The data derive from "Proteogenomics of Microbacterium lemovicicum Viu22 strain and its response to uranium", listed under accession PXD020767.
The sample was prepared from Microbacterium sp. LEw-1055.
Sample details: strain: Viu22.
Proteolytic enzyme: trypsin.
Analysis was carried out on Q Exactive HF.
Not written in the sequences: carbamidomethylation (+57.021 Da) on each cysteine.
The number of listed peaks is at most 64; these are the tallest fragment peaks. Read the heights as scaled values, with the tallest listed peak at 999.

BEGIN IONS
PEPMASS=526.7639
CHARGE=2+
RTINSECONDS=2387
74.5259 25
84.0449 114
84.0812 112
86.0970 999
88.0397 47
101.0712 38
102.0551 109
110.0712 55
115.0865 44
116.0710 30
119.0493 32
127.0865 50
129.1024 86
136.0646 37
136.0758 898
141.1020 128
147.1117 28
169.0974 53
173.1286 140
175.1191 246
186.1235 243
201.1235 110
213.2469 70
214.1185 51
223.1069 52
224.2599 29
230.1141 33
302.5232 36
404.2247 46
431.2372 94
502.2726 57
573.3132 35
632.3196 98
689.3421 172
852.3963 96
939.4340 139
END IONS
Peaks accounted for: 84.0449 Q-NH3 immonium | 86.0970 L/I immonium | 101.0712 Q immonium | 136.0758 Y immonium | 173.1286 a2 | 175.1191 y1 | 201.1235 b2 | 230.1141 internal TQ | 404.2247 y3 | 632.3196 y5 | 689.3421 y6 | 852.3963 y7 | 939.4340 y8
Plausible peptides:
  ISYGPMTQR [99%]
Mods: none | Elemental formula: C45H73N13O14S | Bonds covered: 6 of 8 | Precursor neutral mass: 1051.513 Da